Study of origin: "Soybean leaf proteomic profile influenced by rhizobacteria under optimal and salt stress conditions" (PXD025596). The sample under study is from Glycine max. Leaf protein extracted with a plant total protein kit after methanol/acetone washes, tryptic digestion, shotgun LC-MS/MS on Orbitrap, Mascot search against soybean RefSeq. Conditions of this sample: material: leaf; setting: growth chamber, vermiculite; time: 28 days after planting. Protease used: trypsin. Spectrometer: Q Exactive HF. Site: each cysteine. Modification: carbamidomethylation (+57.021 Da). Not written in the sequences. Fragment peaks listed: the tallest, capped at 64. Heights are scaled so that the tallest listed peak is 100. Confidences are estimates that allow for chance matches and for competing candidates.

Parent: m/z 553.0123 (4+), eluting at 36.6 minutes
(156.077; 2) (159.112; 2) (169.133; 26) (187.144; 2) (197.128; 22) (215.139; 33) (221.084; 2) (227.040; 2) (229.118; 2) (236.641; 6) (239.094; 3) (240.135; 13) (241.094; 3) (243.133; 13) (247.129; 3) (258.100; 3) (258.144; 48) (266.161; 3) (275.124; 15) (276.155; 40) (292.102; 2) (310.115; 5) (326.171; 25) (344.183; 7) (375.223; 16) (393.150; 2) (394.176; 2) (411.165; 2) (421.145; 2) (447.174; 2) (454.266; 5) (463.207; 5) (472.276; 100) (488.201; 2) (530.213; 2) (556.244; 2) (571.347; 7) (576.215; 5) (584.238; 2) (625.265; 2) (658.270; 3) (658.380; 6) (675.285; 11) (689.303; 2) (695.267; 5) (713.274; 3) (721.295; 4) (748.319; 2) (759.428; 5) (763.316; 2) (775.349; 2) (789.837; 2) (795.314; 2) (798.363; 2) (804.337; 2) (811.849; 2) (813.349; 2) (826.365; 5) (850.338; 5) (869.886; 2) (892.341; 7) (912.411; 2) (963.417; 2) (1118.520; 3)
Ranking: {"IEGDHHHHKDEDTSVPVEK": "99%"}
Modified residues: none; Theoretical neutral mass: 2208.0196 Da; Precursor mass error: +0.2 ppm; Share of listed intensity explained: 76%; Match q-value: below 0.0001; Protein: Dehydrin (LOC100816984, C6TAX7); Taxon: Glycine max
Assignments:
  169.133 internal VP-CO
  197.128 internal VP
  215.139 a2
  229.118 internal VE
  236.641 y4^2
  243.133 b2
  247.129 internal HH-CO
  258.144 y2-H2O
  266.161 internal HK
  275.124 internal HH
  276.155 y2
  310.115 internal GDH
  326.171 internal PVE
  375.223 y3
  447.174 internal GDHH
  454.266 y4-H2O
  472.276 y4
  488.201 internal KDED
  571.347 y5
  658.380 y6
  689.303 b6
  759.428 y7
  798.363 a7
  826.365 b7
  963.417 b8
  1118.520 y10